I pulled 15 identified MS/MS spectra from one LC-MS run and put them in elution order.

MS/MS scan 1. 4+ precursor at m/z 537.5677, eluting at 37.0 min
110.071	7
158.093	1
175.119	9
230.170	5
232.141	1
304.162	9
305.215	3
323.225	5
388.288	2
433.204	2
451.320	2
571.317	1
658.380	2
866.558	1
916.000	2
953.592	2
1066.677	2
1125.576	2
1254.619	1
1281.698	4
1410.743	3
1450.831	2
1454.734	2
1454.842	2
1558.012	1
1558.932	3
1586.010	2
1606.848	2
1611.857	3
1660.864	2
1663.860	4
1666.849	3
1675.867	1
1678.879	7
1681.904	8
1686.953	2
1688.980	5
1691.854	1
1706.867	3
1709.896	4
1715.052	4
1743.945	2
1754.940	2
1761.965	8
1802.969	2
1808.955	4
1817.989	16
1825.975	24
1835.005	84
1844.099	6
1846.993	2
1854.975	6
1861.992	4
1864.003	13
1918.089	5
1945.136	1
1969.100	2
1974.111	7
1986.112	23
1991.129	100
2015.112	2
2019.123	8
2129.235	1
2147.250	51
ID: (+304.21)-K(+304.21)ESLSK(+304.21)EEER, 0.90
Bond coverage: 8 of 9
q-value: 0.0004
Labelled peaks: 158.09 y1-NH3, 175.12 y1, 304.16 y2, 305.22 whole tag, 433.20 y3, 658.38 b9+++, 866.56 b2, 953.59 b3, 1066.68 b4, 1281.70 y8, 1410.74 y9, 1558.01 a6, 1586.01 b6, 1715.05 b7, 1844.10 b8, 2147.25 prec

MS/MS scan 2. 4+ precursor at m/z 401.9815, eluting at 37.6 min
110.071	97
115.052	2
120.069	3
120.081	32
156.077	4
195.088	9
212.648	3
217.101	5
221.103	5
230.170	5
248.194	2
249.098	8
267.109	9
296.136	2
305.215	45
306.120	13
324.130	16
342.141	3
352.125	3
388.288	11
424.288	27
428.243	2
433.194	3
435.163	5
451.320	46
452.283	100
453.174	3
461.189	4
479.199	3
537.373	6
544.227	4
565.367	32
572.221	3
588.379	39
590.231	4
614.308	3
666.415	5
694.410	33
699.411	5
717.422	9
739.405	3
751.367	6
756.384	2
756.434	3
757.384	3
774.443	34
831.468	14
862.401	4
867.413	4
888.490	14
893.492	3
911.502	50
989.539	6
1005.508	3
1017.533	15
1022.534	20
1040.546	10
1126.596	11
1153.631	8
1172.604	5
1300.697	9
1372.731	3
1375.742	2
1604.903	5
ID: (+304.21)-FLEHGEHK(+304.21), 0.99
Bond coverage: 7 of 7
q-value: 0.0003
Labelled peaks: 110.07 immonium H, 120.08 immonium F, 195.09 internal HG, 249.10 internal EH-H2O, 267.11 internal EH, 305.22 whole tag, 306.12 internal EHG-H2O, 324.13 internal EHG, 424.29 a1, 451.32 y1, 452.28 b1, 453.17 internal EHGE, 461.19 internal HGEH, 537.37 a2, 565.37 b2, 588.38 y2, 666.42 a3, 694.41 b3, 699.41 y3-H2O, 717.42 y3, 756.43 y4-H2O, 774.44 y4, 831.47 b4, 888.49 b5, 893.49 y5-H2O, 911.50 y5, 989.54 a6, 1017.53 b6, 1022.53 y6-H2O, 1040.55 y6, 1153.63 y7, 1604.90 prec

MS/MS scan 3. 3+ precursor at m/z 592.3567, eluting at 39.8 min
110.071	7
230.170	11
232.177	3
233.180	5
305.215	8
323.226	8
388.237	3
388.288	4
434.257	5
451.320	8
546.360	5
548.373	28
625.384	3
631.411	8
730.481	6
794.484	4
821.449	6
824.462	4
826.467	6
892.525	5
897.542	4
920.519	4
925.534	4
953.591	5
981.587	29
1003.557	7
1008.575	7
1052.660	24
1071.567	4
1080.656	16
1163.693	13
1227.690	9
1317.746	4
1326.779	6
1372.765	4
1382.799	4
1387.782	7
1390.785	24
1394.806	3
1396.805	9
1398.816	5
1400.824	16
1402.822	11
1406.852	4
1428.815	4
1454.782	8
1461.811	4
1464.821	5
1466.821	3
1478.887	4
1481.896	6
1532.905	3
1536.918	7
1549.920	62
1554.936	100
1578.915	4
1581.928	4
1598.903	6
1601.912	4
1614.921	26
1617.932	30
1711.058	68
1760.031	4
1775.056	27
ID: (+304.21)-EK(+304.21)DVM(+15.99)PK(+304.21), 0.90
Bond coverage: 5 of 6
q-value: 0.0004
Labelled peaks: 305.22 whole tag, 434.26 b1, 451.32 y1, 548.37 y2, 631.41 y3-CH4SO, 730.48 y4-CH4SO, 794.48 y4, 953.59 a3, 981.59 b3, 1052.66 a4, 1080.66 b4, 1163.69 b5-CH4SO, 1227.69 b5, 1775.06 prec

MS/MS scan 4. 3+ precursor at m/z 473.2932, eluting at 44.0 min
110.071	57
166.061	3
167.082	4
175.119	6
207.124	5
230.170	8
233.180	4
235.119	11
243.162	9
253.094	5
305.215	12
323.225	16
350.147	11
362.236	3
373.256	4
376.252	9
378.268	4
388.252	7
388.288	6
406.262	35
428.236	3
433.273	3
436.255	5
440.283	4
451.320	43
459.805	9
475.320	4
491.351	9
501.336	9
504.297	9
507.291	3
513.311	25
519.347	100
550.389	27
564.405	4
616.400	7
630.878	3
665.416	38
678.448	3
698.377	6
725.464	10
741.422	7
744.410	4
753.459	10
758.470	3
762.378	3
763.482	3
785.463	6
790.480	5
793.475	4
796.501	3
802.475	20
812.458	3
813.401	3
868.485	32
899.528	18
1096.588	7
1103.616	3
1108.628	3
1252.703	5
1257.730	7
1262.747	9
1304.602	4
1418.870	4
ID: (+304.21)-TLPHDVK(+304.21), 0.99
Bond coverage: 6 of 6
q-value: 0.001
Labelled peaks: 110.07 immonium H, 207.12 internal PH-CO, 235.12 internal PH, 253.09 internal HD, 305.22 whole tag, 350.15 internal PHD, 378.27 a1, 406.26 b1, 451.32 y1, 491.35 a2, 501.34 b2-H2O, 519.35 b2, 550.39 y2, 616.40 b3, 665.42 y3, 725.46 a4, 753.46 b4, 802.48 y4, 868.49 b5, 899.53 y5

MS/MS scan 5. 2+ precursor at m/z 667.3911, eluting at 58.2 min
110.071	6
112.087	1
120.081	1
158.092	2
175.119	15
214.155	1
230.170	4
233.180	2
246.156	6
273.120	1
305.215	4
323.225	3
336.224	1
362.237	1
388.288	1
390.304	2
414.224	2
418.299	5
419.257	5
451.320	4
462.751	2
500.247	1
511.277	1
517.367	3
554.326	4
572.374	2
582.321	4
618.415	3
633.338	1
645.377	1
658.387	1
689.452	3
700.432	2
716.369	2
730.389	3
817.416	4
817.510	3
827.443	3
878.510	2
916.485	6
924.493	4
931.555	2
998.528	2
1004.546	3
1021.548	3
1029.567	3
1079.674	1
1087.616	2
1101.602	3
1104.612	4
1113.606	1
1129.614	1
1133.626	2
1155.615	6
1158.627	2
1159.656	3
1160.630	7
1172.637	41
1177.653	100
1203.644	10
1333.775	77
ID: (+304.21)-LVTAQNLDR, 0.90
Bond coverage: 7 of 8
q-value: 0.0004
Labelled peaks: 112.09 immonium R-NH3, 158.09 y1-NH3, 175.12 y1, 273.12 y2-NH3, 305.22 whole tag, 390.30 a1, 418.30 b1, 500.25 y4-NH3, 517.37 b2, 618.42 b3, 658.39 prec-H2O++, 689.45 b4, 716.37 y6, 817.42 y7, 817.51 b5, 916.49 y8, 931.56 b6, 1159.66 b8, 1333.78 prec

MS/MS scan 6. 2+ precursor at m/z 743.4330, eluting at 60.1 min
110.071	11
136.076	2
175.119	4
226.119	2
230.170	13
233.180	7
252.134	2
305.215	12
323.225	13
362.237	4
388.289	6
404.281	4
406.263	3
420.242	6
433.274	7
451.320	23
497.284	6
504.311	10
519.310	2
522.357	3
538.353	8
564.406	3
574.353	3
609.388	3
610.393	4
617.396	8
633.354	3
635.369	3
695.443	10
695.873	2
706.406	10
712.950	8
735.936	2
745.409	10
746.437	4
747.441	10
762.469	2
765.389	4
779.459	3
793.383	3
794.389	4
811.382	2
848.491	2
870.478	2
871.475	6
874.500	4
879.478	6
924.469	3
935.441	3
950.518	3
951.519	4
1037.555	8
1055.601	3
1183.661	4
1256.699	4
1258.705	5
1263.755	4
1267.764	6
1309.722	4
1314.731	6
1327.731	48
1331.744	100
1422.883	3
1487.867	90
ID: (+304.21)-GAAIEMASK(+304.21), 0.90
Bond coverage: 8 of 8
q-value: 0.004
Labelled peaks: 305.22 whole tag, 362.24 b1, 433.27 b2, 451.32 y1, 504.31 b3, 538.35 y2, 609.39 y3, 617.40 b4, 746.44 b5

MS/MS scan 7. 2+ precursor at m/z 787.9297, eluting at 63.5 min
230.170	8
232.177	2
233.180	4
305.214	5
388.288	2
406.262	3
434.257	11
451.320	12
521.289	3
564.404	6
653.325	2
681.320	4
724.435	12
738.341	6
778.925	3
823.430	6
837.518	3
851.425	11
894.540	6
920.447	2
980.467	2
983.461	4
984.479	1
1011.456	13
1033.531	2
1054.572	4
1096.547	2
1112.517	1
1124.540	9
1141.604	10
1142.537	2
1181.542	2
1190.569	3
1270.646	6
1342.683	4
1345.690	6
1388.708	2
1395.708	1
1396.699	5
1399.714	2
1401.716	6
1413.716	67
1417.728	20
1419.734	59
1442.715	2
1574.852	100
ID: (+304.21)-ESC(+57.02)GLC(+57.02)LK(+304.21), 0.99
Bond coverage: 7 of 7
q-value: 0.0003
Labelled peaks: 305.21 whole tag, 406.26 a1, 434.26 b1, 451.32 y1, 521.29 b2, 564.40 y2, 653.33 a3, 681.32 b3, 724.44 y3, 738.34 b4, 778.93 prec-H2O++, 823.43 a5, 837.52 y4, 851.43 b5, 894.54 y5, 983.46 a6, 1011.46 b6, 1054.57 y6, 1096.55 a7, 1124.54 b7, 1141.60 y7, 1574.85 prec

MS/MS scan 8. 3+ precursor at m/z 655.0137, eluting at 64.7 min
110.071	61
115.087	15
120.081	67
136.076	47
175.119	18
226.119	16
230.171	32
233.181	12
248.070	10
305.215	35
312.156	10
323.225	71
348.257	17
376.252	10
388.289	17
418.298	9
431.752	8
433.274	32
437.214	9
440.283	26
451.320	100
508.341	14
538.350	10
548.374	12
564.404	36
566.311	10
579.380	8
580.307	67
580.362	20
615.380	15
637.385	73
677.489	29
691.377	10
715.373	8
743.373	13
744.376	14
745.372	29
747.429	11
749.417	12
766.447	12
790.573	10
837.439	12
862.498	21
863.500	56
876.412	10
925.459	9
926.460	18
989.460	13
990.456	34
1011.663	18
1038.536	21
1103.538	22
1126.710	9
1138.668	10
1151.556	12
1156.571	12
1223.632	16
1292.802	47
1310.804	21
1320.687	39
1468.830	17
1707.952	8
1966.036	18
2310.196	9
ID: (+304.21)-QM(+15.99)YMNLPQGEK(+304.21), 0.99
Bond coverage: 7 of 10
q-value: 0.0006
Labelled peaks: 136.08 immonium Y, 305.22 whole tag, 431.75 y5++, 433.27 b1, 451.32 y1, 580.31 b2, 580.36 y2, 637.39 y3, 715.37 a3, 743.37 b3, 747.43 y4-H2O, 862.50 y5

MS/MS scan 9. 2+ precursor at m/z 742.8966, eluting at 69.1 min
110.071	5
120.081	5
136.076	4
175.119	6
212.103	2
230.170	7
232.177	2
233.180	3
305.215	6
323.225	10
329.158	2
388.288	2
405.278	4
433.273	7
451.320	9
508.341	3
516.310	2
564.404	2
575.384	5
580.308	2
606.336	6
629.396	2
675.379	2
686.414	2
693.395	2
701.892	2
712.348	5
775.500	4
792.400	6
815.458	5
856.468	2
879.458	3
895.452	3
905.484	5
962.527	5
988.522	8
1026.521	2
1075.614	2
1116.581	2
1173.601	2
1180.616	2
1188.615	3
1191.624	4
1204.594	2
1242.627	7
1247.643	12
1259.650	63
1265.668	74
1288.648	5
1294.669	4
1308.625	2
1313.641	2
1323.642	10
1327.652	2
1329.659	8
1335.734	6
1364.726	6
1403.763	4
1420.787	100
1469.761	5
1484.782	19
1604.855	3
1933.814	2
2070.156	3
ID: (+304.21)-QM(+15.99)IGEFLGNR, 0.90
Bond coverage: 6 of 9
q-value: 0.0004
Labelled peaks: 120.08 immonium F, 175.12 y1, 305.22 whole tag, 329.16 y3-NH3, 405.28 a1, 433.27 b1, 516.31 b2-CH4SO, 580.31 b2, 606.34 y5, 629.40 b3-CH4SO, 675.38 b3-H2O, 686.41 b4-CH4SO, 693.40 b3, 792.40 y7, 815.46 b5-CH4SO, 879.46 b5, 905.48 y8, 962.53 b6-CH4SO, 988.52 y9-CH4SO, 1026.52 b6, 1075.61 b7-CH4SO, 1484.78 prec

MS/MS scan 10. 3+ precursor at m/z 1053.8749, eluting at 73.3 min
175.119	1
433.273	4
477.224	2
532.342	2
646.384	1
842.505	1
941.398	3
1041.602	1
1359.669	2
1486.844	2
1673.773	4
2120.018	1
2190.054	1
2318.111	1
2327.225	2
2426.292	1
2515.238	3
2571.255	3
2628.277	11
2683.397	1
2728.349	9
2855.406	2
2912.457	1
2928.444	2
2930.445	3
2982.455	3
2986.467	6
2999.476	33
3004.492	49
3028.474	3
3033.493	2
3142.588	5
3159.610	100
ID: (+304.21)-QVGGPVQAAAFRPGC(+57.02)PASSLAVQEAAC(+57.02)R, 0.90
Bond coverage: 13 of 27
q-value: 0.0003
Labelled peaks: 175.12 y1, 433.27 b1, 477.22 y4, 532.34 b2, 646.38 b4, 842.51 b6, 1041.60 b8, 1359.67 y13, 1486.84 b12, 1673.77 y16, 2190.05 y21, 2318.11 y22, 2327.23 b21, 2426.29 b22, 2571.26 y25, 2628.28 y26, 2683.40 b24, 3159.61 prec

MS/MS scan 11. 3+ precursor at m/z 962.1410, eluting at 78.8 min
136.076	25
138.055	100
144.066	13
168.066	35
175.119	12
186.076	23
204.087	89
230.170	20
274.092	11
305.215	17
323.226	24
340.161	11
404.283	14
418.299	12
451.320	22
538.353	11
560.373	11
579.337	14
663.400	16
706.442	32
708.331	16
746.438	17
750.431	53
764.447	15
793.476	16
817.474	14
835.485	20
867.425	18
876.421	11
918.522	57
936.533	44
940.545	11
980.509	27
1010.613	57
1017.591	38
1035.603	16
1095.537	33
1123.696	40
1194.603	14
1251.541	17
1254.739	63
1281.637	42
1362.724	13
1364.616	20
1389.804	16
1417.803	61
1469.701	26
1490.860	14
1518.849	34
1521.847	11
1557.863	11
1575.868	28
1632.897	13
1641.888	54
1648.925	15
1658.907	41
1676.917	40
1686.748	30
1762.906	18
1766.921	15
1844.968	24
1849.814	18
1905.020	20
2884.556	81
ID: (+304.21)-VTGTTATVYGC(+57.02)GMSVDLC(+57.02)QGPHLR, 0.99
Bond coverage: 15 of 23
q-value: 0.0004
Labelled peaks: 136.08 immonium Y, 175.12 y1, 305.22 whole tag, 404.28 b1, 579.34 y5, 663.40 b4, 746.44 b5-H2O, 764.45 b5, 817.47 b6-H2O, 835.49 b6, 867.43 y7, 918.52 b7-H2O, 936.53 b7, 980.51 y8, 1017.59 b8-H2O, 1035.60 b8, 1095.54 y9, 1194.60 y10, 1281.64 y11, 1469.70 y13, 1686.75 y15, 1849.81 y16

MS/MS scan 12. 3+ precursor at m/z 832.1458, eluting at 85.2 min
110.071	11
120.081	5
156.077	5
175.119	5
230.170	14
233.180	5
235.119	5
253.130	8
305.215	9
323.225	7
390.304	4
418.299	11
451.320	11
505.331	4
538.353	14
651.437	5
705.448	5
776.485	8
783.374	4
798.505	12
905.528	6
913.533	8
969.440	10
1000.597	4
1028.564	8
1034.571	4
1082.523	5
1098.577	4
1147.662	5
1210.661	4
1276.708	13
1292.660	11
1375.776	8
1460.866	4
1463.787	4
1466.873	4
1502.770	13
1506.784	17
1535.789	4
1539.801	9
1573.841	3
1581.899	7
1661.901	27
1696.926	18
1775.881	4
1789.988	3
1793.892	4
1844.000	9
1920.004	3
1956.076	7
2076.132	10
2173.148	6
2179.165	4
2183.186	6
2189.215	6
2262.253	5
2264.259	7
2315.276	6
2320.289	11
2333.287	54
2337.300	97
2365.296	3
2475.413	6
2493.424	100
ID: (+304.21)-ISSLAEEK(+304.21)DDFISK(+304.21), 0.99
Bond coverage: 12 of 13
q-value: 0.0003
Labelled peaks: 120.08 immonium F, 305.22 whole tag, 390.30 a1, 418.30 b1, 451.32 y1, 505.33 b2, 538.35 y2, 651.44 y3, 705.45 b4, 776.49 b5, 798.51 y4, 905.53 b6, 913.53 y5, 1028.56 y6, 1034.57 b7, 1460.87 y7, 1466.87 b8, 1581.90 b9, 1696.93 b10, 1789.99 y10, 1844.00 b11

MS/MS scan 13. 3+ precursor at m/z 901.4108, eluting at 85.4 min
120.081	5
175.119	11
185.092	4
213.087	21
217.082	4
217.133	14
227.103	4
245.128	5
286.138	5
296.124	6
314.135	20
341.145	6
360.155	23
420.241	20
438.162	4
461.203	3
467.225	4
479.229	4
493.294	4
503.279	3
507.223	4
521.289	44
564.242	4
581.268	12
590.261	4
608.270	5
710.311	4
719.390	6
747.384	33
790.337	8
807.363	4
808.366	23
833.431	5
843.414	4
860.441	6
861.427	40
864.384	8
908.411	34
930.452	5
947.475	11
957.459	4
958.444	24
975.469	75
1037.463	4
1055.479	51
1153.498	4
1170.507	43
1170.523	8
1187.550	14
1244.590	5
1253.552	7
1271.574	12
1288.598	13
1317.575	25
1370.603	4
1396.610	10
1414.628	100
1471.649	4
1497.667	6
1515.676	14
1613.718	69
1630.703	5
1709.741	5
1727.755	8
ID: (+304.21)-DTPENNPDTPFDFTPENYER, 0.99
Bond coverage: 17 of 19
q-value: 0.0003
Labelled peaks: 120.08 immonium F, 175.12 y1, 185.09 internal PD-CO, 213.09 internal PD, 217.08 internal DT, 217.13 internal PF-CO, 227.10 internal PE, 245.13 internal PF, 296.12 internal PDT-H2O, 314.14 internal PDT, 341.15 internal PEN, 360.16 internal PFD, 420.24 b1, 461.20 internal DTPF, 467.23 y3, 493.29 a2, 503.28 b2-H2O, 507.22 internal PFDF, 521.29 b2, 564.24 y4-NH3, 581.27 y4, 608.27 internal PFDFT, 710.31 y5, 719.39 a4, 747.38 b4, 790.34 y6-NH3, 807.36 y6, 833.43 a5, 843.41 b5-H2O, 861.43 b5, 864.38 y14++, 908.41 y7, 947.48 a6, 957.46 b6-H2O, 958.44 b6-NH3, 975.47 b6, 1037.46 y8-H2O, 1055.48 y8, 1170.51 y9, 1170.52 b8-NH3, 1187.55 b8, 1271.57 b9-NH3, 1288.60 b9, 1317.58 y10, 1396.61 y11-H2O, 1414.63 y11, 1497.67 y12-H2O, 1515.68 y12, 1630.70 y13, 1709.74 y14-H2O, 1727.76 y14

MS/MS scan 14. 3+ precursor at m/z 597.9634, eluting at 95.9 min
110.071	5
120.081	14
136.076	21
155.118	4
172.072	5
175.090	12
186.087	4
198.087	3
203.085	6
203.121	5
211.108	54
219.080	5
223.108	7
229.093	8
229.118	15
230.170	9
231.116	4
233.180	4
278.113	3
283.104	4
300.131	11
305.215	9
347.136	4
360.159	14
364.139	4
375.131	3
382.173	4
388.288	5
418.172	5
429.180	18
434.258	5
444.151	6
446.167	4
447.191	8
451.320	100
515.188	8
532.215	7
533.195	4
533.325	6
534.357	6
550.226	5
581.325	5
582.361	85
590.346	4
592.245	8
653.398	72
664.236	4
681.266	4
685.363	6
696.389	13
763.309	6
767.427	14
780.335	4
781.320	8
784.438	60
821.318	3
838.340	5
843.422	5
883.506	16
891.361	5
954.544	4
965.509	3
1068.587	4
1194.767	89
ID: (+42.01)-SVMSYNGGAVMAMK(+304.21), 0.99
Bond coverage: 11 of 13
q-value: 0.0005
Labelled peaks: 136.08 immonium Y, 172.07 internal NG, 175.09 internal MA-CO, 186.09 internal GGA, 203.09 internal MA, 203.12 internal VM-CO, 211.11 b2-H2O, 219.08 internal MS, 229.09 internal NGG, 229.12 b2, 231.12 internal VM, 278.11 internal YN, 300.13 internal NGGA, 305.22 whole tag, 360.16 b3, 429.18 b4-H2O, 447.19 b4, 451.32 y1, 582.36 y2, 592.25 b5-H2O, 653.40 y3, 763.31 b7-H2O, 781.32 b7, 784.44 y4, 821.32 b8-NH3, 838.34 b8, 883.51 y5, 891.36 b9-H2O, 954.54 y6, 1068.59 y8

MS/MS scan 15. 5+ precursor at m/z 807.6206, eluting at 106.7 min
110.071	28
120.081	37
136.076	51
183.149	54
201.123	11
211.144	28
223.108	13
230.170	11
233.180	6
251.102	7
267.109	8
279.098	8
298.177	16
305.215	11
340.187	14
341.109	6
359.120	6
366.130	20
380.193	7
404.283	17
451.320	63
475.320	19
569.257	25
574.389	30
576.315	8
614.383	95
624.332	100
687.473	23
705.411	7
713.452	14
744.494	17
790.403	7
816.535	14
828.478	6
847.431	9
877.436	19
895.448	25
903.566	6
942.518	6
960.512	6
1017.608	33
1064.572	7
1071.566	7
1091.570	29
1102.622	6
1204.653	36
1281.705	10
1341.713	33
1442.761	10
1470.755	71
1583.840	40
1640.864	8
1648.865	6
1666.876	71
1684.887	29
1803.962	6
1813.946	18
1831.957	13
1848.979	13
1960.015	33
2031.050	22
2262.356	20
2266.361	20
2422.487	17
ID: (+304.21)-GFDPSSPVLHELTFQAMSYDLLPIENDVYK(+304.21), 0.99
Bond coverage: 18 of 29
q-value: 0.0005
Labelled peaks: 110.07 immonium H, 120.08 immonium F, 136.08 immonium Y, 183.15 internal LP-CO, 211.14 internal LP, 223.11 internal SY-CO, 251.10 internal SY, 267.11 internal HE, 279.10 internal YD, 305.22 whole tag, 340.19 internal PIE, 341.11 internal END-H2O, 359.12 internal END, 366.13 internal SYD, 380.19 internal LHE, 451.32 y1, 569.26 internal PIEND, 576.32 internal PVLHE, 614.38 y2, 624.33 b3, 713.45 y3, 790.40 b5-H2O, 828.48 y4, 877.44 b6-H2O, 895.45 b6, 942.52 y5, 1071.57 y6, 1091.57 b8, 1204.65 b9, 1281.71 y8, 1341.71 b10, 1442.76 a11, 1470.76 b11, 1583.84 b12, 1666.88 b13-H2O, 1684.89 b13, 1803.96 a14, 1813.95 b14-H2O, 1831.96 b14, 1960.02 b15, 2031.05 b16

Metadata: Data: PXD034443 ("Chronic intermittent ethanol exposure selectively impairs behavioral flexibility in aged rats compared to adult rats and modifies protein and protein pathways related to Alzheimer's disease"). In terms of species, the sample is from Rattus norvegicus. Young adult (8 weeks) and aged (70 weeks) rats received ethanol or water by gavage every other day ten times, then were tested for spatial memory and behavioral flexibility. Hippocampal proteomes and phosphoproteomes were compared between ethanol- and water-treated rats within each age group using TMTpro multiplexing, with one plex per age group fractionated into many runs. Sample details: material: hippocampus; time: young adult (8 weeks old at start); tmt mix: ethanol gavage and water gavage rats; fraction: 4. Proteolysis was carried out with trypsin. The spectra were recorded on Q Exactive HF.